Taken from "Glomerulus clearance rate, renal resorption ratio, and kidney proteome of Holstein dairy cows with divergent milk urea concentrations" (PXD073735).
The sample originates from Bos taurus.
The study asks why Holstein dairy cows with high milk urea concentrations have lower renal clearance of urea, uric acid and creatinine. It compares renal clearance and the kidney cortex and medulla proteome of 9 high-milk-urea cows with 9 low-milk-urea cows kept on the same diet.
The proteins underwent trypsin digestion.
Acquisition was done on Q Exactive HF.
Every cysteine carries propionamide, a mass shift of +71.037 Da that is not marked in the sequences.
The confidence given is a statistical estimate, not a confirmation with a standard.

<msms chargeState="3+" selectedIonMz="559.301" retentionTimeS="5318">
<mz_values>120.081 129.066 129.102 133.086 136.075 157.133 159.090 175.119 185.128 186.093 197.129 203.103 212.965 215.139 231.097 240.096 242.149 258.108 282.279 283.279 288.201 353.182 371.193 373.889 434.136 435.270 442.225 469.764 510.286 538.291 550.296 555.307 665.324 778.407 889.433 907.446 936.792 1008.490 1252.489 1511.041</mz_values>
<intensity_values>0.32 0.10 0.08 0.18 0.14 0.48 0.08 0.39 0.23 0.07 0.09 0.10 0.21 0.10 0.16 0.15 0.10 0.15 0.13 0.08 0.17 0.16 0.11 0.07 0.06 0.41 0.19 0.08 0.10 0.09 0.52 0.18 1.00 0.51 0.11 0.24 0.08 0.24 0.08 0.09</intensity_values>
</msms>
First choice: ALEQLLTELDDFLR (0.99)
Modifications: none; Elemental formula: C75H122N18O25; Monoisotopic mass: 1674.8829 Da; Intensity explained: 79%; Bond coverage: 11 of 13; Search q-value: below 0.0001; Order taken from the database: A1-L2, E3-Q4
Fragment matches: y5 (665.324), y4 (550.296), y6 (778.407), a2 (157.133), y3 (435.270), y1 (175.119), Imm-F (120.081), y7 (907.446), y8 (1008.490), b2 (185.128), b4 (442.225), b5 (555.307), y2 (288.201), int(LEQ-H2O) (353.182), int(TE) (231.097), int(EQ) (258.108), int(EQ-H2O) (240.096), int(LEQ) (371.193), y7-H2O (889.433), int(LT) (215.139), int(QL) (242.149), int(TE-CO) (203.103), b5-NH3 (538.291), int(LT-H2O) (197.129)